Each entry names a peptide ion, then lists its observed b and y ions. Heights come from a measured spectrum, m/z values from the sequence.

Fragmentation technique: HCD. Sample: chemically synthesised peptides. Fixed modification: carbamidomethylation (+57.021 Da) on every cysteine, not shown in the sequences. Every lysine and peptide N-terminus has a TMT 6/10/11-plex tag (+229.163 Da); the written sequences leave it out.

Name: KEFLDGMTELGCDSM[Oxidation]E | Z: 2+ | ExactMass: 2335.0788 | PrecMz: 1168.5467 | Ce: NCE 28
Masse 295.096 Int. 17 y2
Masse 382.128 Int. 10 y3
Masse 587.428 Int. 14 b1
Masse 657.185 Int. 10 y5
Masse 690.883 Int. 8 b8^2
Masse 714.207 Int. 33 y6
Masse 716.471 Int. 15 b2
Masse 755.405 Int. 40 b9^2
Masse 811.947 Int. 39 b10^2
Masse 827.291 Int. 24 y7
Masse 840.458 Int. 19 b11^2
Masse 920.473 Int. 26 b12^2
Masse 976.623 Int. 15 b4
Masse 977.986 Int. 87 b13^2
Masse 1021.502 Int. 45 b14^2
Masse 1057.381 Int. 10 y9
Masse 1091.650 Int. 100 b5
Masse 1095.020 Int. 28 b15^2
Masse 1245.443 Int. 18 y11
Masse 1279.712 Int. 13 b7
Masse 1509.802 Int. 26 b9
Masse 1622.886 Int. 20 b10

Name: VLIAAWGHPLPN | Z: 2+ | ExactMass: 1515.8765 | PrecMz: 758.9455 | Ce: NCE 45
Masse 133.061 Int. 7 y1
Masse 230.114 Int. 100 y2
Masse 329.239 Int. 59 b1
Masse 343.198 Int. 4 y3
Masse 442.323 Int. 77 b2
Masse 539.324 Int. 1 b8^2
Masse 555.407 Int. 61 b3
Masse 626.444 Int. 72 b4
Masse 697.481 Int. 65 b5
Masse 883.560 Int. 9 b6
Masse 940.582 Int. 25 b7

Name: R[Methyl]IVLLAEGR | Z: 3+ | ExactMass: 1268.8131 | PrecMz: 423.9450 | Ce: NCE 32
Masse 175.119 Int. 23 y1
Masse 200.647 Int. 16 b1^2
Masse 216.614 Int. 2 y4^2
Masse 232.140 Int. 100 y2
Masse 257.189 Int. 6 b2^2
Masse 273.156 Int. 4 y5^2
Masse 306.723 Int. 17 b3^2
Masse 361.183 Int. 24 y3
Masse 363.265 Int. 32 b4^2
Masse 400.287 Int. 1 b1
Masse 419.807 Int. 66 b5^2
Masse 432.220 Int. 97 y4
Masse 455.326 Int. 60 b6^2
Masse 519.847 Int. 74 b7^2
Masse 545.304 Int. 76 y5
Masse 548.358 Int. 20 b8^2
Masse 612.439 Int. 5 b3
Masse 658.388 Int. 34 y6
Masse 725.523 Int. 12 b4
Masse 757.457 Int. 12 y7
Masse 838.608 Int. 8 b5
Masse 870.541 Int. 7 y8
Masse 909.645 Int. 6 b6

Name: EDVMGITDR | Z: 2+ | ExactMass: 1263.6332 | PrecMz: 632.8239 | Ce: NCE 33
Masse 175.119 Int. 100 y1
Masse 290.146 Int. 3 y2
Masse 359.213 Int. 14 b1
Masse 474.240 Int. 59 b2
Masse 561.299 Int. 8 y5
Masse 573.308 Int. 19 b3
Masse 692.340 Int. 10 y6
Masse 704.349 Int. 21 b4
Masse 761.370 Int. 50 b5
Masse 791.408 Int. 44 y7
Masse 874.454 Int. 33 b6
Masse 906.435 Int. 25 y8
Masse 975.502 Int. 5 b7
Masse 1090.529 Int. 62 b8

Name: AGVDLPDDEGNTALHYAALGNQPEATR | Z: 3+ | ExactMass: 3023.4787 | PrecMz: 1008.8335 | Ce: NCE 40
Masse 175.119 Int. 14 y1
Masse 276.167 Int. 3 y2
Masse 301.207 Int. 10 b1
Masse 347.204 Int. 10 y3
Masse 358.229 Int. 10 b2
Masse 457.297 Int. 11 b3
Masse 476.246 Int. 1 y4
Masse 572.324 Int. 100 b4
Masse 685.408 Int. 66 b5
Masse 701.358 Int. 4 y6
Masse 782.461 Int. 2 b6
Masse 815.401 Int. 4 y7
Masse 867.928 Int. 2 b15^2
Masse 872.422 Int. 18 y8
Masse 897.488 Int. 15 b7
Masse 985.506 Int. 13 y9
Masse 1012.515 Int. 24 b8
Masse 1020.497 Int. 1 b18^2
Masse 1056.543 Int. 18 y10
Masse 1127.580 Int. 35 y11
Masse 1141.557 Int. 11 b9
Masse 1198.579 Int. 8 b10
Masse 1284.602 Int. 1 y24^2
Masse 1290.644 Int. 38 y12
Masse 1312.622 Int. 7 b11
Masse 1413.670 Int. 4 b12
Masse 1427.703 Int. 18 y13
Masse 1484.707 Int. 7 b13
Masse 1540.787 Int. 5 y14
Masse 1597.791 Int. 7 b14
Masse 1611.824 Int. 3 y15
Masse 1712.871 Int. 1 y16

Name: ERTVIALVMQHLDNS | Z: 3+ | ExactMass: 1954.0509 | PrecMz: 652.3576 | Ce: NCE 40
Masse 106.050 Int. 1 y1
Masse 220.093 Int. 3 y2
Masse 258.161 Int. 3 b2^2
Masse 308.684 Int. 3 b3^2
Masse 358.219 Int. 3 b4^2
Masse 359.213 Int. 1 b1
Masse 414.761 Int. 5 b5^2
Masse 450.279 Int. 25 b6^2
Masse 506.821 Int. 67 b7^2
Masse 556.355 Int. 100 b8^2
Masse 585.263 Int. 3 y5
Masse 621.876 Int. 42 b9^2
Masse 685.905 Int. 40 b10^2
Masse 715.430 Int. 2 b4
Masse 828.514 Int. 2 b5
Masse 899.551 Int. 7 b6
Masse 1012.635 Int. 12 b7
Masse 1111.704 Int. 12 b8
Masse 1242.744 Int. 8 b9
Masse 1370.803 Int. 2 b10

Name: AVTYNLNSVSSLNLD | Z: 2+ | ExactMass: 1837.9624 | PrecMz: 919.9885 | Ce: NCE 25
Masse 247.129 Int. 26 y2
Masse 361.172 Int. 24 y3
Masse 400.276 Int. 15 b2
Masse 648.320 Int. 18 y6
Masse 664.387 Int. 24 b4
Masse 778.430 Int. 35 b5
Masse 891.514 Int. 100 b6
Masse 1005.557 Int. 50 b7
Masse 1092.589 Int. 62 b8
Masse 1191.657 Int. 100 b9
Masse 1278.689 Int. 44 b10
Masse 1365.721 Int. 24 b11
Masse 1478.805 Int. 24 b12

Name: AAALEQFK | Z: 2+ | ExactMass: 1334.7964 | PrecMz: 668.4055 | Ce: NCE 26
Masse 301.207 Int. 34 b1
Masse 372.244 Int. 42 b2
Masse 376.276 Int. 28 y1
Masse 443.282 Int. 29 b3
Masse 523.344 Int. 24 y2
Masse 556.366 Int. 100 b4
Masse 651.403 Int. 92 y3
Masse 685.408 Int. 84 b5
Masse 780.445 Int. 40 y4
Masse 813.467 Int. 32 b6
Masse 893.529 Int. 76 y5
Masse 960.535 Int. 45 b7
Masse 964.567 Int. 24 y6
Masse 1035.604 Int. 36 y7